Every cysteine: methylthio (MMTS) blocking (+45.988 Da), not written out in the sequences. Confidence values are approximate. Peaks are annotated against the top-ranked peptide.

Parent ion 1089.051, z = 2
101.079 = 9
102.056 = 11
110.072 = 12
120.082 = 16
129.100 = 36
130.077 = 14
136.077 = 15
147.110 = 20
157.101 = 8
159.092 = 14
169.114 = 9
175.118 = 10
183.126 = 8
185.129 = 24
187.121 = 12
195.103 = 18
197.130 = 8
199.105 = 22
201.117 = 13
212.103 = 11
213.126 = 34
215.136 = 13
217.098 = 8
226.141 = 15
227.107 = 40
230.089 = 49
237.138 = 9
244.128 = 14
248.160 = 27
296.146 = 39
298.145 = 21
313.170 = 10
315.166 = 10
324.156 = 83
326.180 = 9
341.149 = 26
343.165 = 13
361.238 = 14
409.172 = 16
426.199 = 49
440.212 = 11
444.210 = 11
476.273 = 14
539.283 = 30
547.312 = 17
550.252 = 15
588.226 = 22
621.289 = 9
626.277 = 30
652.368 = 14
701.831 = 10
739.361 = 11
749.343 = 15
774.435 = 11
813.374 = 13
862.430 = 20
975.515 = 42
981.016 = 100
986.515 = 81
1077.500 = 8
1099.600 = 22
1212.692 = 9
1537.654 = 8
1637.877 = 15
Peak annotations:
102.06 → a1
147.11 → y1
248.16 → y2
324.16 → internal PPE
361.24 → y3
426.20 → internal PEAQ
440.21 → internal PDQV
476.27 → y4
539.28 → internal PEAQI
547.31 → y5
550.25 → internal PPEPE
621.29 → internal PPEPEA
626.28 → internal PDQVAD
652.37 → internal PEAQII
774.44 → y7
981.02 → y18^2
986.52 → y9
1099.60 → y10
1212.69 → y11
1637.88 → y15
Suggested sequence: ESPPEPEAQIIPDQVADITK
Match confidence: firm, 99%
Not ruled out: none found
Theoretical neutral mass: 2176.0899 Da; Matched intensity: 44%; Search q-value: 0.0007; Protein's organism: Solanum tuberosum; Residues whose order the peaks leave open: E1-S2, P3-E5, P6-Q9, P12-D13, Q14-V15

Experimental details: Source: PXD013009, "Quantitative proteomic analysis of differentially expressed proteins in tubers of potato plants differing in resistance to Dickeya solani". The sample was prepared from Solanum tuberosum. Experimental condition: material: tuber tissue. Digestion of the proteins employed trypsin. Mass spectrometer used: Q Exactive.